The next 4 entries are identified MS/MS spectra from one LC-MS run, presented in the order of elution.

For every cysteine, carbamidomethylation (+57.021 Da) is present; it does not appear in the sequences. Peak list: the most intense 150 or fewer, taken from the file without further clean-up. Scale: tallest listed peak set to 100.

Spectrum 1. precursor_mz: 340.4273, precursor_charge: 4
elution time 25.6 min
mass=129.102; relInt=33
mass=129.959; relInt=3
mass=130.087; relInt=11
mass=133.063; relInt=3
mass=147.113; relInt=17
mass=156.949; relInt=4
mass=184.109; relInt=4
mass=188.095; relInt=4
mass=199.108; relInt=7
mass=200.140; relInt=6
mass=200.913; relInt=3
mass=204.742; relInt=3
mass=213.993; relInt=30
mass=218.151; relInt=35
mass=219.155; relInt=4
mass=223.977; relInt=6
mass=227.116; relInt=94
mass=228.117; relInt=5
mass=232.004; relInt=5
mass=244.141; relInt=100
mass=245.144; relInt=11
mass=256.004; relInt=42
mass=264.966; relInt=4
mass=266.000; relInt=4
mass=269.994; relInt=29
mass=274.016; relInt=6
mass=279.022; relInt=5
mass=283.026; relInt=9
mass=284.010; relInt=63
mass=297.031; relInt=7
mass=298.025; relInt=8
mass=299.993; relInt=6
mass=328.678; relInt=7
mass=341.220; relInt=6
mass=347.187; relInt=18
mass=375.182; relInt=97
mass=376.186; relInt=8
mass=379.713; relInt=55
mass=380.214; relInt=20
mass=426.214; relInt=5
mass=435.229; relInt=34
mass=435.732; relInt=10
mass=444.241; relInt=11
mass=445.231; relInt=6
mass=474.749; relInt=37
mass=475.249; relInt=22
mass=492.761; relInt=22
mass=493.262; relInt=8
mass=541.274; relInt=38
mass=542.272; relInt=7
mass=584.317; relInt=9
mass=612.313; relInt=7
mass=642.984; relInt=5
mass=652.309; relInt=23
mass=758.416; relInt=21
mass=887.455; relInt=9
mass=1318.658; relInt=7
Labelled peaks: 129.102 (y1-H2O), 130.087 (y1-NH3), 147.113 (y1), 188.095 (b3^2), 200.140 (y2-H2O), 218.151 (y2), 219.155 (y2 13C), 227.116 (b2-NH3), 228.117 (b2-NH3 13C), 244.141 (b2), 245.144 (b2 13C), 375.182 (b3), 376.186 (b3 13C), 379.713 (y7^2), 380.214 (y7^2 13C), 435.229 (y8-H2O^2), 435.732 (y8-H2O^2 13C), 492.761 (y9^2), 493.262 (y9^2 13C), 541.274 (internal PEGTR), 542.272 (internal PEGTR 13C), 758.416 (y7), 887.455 (y8)
Sequence: SRMPEGTRPEAK [0.99]
Modified residues: none; Precursor error: +2.1 ppm; Backbone bonds with an ion: 6 of 11; Stretches of unproven order: S1-R2, G6-E10

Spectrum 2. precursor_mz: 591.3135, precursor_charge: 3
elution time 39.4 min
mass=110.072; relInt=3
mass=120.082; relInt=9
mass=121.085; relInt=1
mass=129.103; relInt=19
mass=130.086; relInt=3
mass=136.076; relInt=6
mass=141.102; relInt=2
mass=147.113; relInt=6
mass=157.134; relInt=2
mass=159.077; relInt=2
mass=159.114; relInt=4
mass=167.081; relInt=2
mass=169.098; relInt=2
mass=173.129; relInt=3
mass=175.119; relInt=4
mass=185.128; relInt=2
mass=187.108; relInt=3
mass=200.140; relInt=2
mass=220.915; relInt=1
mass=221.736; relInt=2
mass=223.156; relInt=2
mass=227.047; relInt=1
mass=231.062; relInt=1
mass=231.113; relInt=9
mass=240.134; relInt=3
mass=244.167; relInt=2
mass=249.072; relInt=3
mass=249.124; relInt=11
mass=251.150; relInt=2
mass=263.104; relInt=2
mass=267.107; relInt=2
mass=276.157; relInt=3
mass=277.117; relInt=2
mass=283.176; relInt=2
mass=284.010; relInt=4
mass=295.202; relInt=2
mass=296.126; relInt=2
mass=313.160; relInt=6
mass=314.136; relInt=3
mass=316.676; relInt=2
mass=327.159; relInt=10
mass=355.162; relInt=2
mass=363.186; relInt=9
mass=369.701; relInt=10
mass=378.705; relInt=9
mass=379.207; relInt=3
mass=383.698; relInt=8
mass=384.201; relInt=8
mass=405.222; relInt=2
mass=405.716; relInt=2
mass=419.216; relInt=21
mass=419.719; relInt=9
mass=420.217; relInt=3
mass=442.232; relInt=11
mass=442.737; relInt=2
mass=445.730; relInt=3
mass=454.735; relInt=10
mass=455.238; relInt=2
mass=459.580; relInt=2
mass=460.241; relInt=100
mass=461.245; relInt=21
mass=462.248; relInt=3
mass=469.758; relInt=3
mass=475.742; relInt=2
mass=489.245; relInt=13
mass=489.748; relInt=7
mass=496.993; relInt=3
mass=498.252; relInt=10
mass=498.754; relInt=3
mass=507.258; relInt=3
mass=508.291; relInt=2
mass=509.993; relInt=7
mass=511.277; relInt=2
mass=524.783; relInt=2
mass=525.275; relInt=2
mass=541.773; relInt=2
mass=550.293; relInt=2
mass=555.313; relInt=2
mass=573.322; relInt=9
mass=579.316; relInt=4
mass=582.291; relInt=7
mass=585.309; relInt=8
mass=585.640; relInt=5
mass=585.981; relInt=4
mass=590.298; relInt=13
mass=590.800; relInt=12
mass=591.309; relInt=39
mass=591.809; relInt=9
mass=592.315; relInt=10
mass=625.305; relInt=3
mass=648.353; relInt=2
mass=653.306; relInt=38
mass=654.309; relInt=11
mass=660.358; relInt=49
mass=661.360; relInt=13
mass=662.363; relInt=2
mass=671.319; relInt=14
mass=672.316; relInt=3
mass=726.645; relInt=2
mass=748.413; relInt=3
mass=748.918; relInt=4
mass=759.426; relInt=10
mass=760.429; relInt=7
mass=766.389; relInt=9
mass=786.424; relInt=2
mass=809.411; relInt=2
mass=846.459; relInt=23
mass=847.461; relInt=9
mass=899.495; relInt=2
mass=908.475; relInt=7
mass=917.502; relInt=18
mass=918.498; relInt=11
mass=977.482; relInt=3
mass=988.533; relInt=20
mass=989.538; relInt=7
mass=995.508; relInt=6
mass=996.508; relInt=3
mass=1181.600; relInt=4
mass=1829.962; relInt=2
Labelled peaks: 110.072 (immonium H), 120.082 (immonium F), 121.085 (immonium F 13C), 129.103 (y1-H2O), 130.086 (y1-NH3), 147.113 (y1), 157.134 (internal IA-CO), 159.077 (internal AS), 159.114 (internal SV-CO), 169.098 (internal SV-H2O), 185.128 (internal IA), 187.108 (internal SV), 223.156 (internal HI-CO), 249.124 (a2), 251.150 (internal HI), 267.107 (internal EH), 276.157 (y2), 277.117 (b2), 296.126 (internal PSE-H2O), 314.136 (internal PSE), 327.159 (b5-H2O^2), 363.186 (y3), 383.698 (b6-H2O^2), 384.201 (b6-H2O^2 13C), 419.216 (b7-H2O^2), 419.719 (b7-H2O^2 13C), 420.217 (b7-H2O^2 13C2), 442.232 (y4-H2O), 454.735 (b8-H2O^2), 455.238 (b8-H2O^2 13C), 460.241 (y4), 461.245 (y4 13C), 462.248 (y4 13C2), 498.252 (b9-H2O^2), 498.754 (b9-H2O^2 13C), 507.258 (b9^2), 508.291 (internal KEHI), 555.313 (y5-H2O), 573.322 (y5), 585.309 (p-H2O^3), 585.640 (p-H2O^3 13C), 653.306 (b5-H2O), 654.309 (b5-H2O 13C), 660.358 (y6), 661.360 (y6 13C), 662.363 (y6 13C2), 671.319 (b5), 672.316 (b5 13C), 748.413 (y14^2), 748.918 (y14^2 13C), 759.426 (y7), 760.429 (y7 13C), 766.389 (b6-H2O), 846.459 (y8), 847.461 (y8 13C), 899.495 (y9-H2O), 908.475 (b8-H2O), 917.502 (y9), 918.498 (y9 13C), 988.533 (y10), 989.538 (y10 13C), 995.508 (b9-H2O), 996.508 (b9-H2O 13C), 1181.600 (b11-H2O)
Sequence: EFKEHIAASVSIPSEK [0.99]
Modified residues: none; Precursor error: +1.9 ppm; Backbone bonds with an ion: 12 of 15; Stretches of unproven order: E1-F2, K3-H5

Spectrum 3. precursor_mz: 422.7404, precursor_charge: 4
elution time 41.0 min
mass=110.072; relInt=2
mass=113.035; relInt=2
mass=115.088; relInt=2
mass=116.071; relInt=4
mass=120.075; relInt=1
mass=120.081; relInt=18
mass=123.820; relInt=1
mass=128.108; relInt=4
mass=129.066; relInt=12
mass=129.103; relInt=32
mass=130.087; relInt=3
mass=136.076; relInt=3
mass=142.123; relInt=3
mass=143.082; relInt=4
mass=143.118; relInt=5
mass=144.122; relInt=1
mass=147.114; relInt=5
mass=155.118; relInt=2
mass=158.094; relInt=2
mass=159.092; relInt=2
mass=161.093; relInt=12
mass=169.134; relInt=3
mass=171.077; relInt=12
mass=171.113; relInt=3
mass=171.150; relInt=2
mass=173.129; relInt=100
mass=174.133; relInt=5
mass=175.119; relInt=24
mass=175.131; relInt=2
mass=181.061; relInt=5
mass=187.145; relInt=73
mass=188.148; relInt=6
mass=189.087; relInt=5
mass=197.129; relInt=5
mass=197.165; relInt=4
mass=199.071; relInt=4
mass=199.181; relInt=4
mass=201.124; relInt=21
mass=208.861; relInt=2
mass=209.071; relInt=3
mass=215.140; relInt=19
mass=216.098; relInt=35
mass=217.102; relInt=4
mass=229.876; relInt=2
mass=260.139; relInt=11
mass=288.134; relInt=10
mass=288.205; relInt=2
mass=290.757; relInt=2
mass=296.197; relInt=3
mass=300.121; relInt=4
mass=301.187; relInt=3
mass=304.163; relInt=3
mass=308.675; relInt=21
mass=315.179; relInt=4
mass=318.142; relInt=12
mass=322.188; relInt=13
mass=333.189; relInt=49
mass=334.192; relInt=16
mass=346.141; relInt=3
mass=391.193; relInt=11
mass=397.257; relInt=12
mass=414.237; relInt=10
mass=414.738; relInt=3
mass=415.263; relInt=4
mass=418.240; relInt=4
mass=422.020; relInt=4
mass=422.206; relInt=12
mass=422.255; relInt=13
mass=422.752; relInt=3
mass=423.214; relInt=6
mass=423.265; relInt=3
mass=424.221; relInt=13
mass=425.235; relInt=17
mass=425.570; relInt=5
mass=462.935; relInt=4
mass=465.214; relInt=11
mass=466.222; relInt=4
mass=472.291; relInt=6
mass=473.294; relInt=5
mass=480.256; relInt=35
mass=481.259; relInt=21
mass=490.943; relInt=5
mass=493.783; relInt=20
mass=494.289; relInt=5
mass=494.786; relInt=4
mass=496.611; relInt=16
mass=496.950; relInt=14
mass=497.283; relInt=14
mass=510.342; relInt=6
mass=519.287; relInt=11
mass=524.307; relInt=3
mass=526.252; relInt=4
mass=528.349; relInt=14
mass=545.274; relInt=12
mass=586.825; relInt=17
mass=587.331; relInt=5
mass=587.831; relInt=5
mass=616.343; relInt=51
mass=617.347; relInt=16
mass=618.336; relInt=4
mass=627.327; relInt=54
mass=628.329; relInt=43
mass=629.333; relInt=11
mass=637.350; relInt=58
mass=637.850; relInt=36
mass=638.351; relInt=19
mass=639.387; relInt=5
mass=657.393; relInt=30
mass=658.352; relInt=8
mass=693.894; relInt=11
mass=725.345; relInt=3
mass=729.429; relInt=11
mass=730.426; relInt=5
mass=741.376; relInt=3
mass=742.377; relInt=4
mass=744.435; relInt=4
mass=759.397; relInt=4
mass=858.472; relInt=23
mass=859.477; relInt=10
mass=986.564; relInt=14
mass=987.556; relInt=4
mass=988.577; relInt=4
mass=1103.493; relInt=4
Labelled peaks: 158.094 (y1-NH3), 159.092 (immonium W), 173.129 (a2), 174.133 (a2 13C), 175.119 (y1), 187.145 (internal TI-CO), 188.148 (internal TI-CO 13C), 197.129 (internal TI-H2O), 201.124 (b2), 215.140 (internal TI), 260.139 (internal TW-CO), 288.134 (internal TW), 304.163 (y2), 308.675 (y5^2), 391.193 (y3), 415.263 (b4), 418.240 (p-H2O^4), 425.235 (y10^3), 425.570 (y10^3 13C), 462.935 (y11^3), 493.783 (y8^2), 494.289 (y8^2 13C), 494.786 (y8^2 13C2), 496.611 (y12^3), 496.950 (y12^3 13C), 497.283 (y12^3 13C2), 519.287 (y4), 545.274 (internal TWKE), 586.825 (y9^2), 587.331 (y9^2 13C), 587.831 (y9^2 13C2), 616.343 (y5), 617.347 (y5 13C), 637.350 (y10^2), 637.850 (y10^2 13C), 638.351 (y10^2 13C2), 693.894 (y11^2), 729.429 (y6), 730.426 (y6 13C), 858.472 (y7), 859.477 (y7 13C), 986.564 (y8)
Sequence: TVTITWKEIPKSER [0.99]
Modified residues: none; Precursor error: +1.2 ppm; Backbone bonds with an ion: 12 of 13; Stretches of unproven order: T1-V2

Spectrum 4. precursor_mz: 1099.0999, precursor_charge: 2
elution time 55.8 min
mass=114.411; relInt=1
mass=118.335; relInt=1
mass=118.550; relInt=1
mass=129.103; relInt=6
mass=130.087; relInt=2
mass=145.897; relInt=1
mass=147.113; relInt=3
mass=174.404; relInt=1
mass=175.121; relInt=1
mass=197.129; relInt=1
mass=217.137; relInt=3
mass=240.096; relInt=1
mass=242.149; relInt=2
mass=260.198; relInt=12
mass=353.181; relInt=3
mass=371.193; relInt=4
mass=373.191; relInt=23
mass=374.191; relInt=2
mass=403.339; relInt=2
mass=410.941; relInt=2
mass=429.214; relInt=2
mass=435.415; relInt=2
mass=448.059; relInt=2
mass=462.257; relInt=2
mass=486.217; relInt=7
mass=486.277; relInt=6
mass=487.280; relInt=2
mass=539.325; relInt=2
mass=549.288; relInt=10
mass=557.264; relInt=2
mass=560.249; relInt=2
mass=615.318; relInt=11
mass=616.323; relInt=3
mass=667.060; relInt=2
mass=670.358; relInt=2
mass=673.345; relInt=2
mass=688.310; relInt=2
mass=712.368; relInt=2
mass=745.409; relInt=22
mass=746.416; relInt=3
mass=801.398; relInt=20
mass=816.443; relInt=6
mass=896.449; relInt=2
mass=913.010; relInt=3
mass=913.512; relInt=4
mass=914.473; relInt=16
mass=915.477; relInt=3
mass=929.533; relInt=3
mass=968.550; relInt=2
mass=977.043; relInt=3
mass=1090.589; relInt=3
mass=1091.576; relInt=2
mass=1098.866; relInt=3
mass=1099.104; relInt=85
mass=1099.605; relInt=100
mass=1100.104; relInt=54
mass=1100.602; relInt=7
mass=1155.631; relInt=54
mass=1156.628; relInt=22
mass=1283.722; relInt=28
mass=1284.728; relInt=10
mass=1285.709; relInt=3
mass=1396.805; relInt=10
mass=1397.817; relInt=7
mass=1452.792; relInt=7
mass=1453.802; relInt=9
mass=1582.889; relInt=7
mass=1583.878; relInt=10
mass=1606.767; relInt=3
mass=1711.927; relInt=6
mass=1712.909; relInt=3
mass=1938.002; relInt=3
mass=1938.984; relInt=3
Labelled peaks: 129.103 (y1-H2O), 130.087 (y1-NH3), 147.113 (y1), 197.129 (internal PV), 217.137 (a2), 242.149 (internal IQ), 260.198 (y2), 353.181 (internal QIE-H2O), 371.193 (internal QIE), 373.191 (b3), 374.191 (b3 13C), 429.214 (internal IEW), 462.257 (y4), 486.217 (internal PVSSD), 486.277 (b4), 487.280 (b4 13C), 549.288 (y5), 615.318 (b5), 616.323 (b5 13C), 745.409 (y7), 746.416 (y7 13C), 801.398 (b6), 816.443 (y8), 913.010 (y16^2), 913.512 (y16^2 13C), 914.473 (b7), 915.477 (b7 13C), 929.533 (y9), 977.043 (y17^2), 1090.589 (p-NH3^2), 1099.104 (p^2), 1099.605 (p^2 13C), 1100.104 (p^2 13C2), 1100.602 (p^2 13C3), 1155.631 (y11), 1156.628 (y11 13C), 1283.722 (y12), 1284.728 (y12 13C), 1396.805 (y13), 1397.817 (y13 13C), 1452.792 (b12), 1453.802 (b12 13C), 1582.889 (y14), 1711.927 (y15), 1938.002 (b17)
Sequence: MIQIEWIKPELAPVSSDLK [0.99]
Modified residues: none; Precursor error: -0.5 ppm; Backbone bonds with an ion: 14 of 18; Stretches of unproven order: M1-I2, P9-E10, P13-V14, S16-D17

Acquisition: Sample from Homo sapiens. Proteins were proteolysed with trypsin. Fragmentation was done with HCD.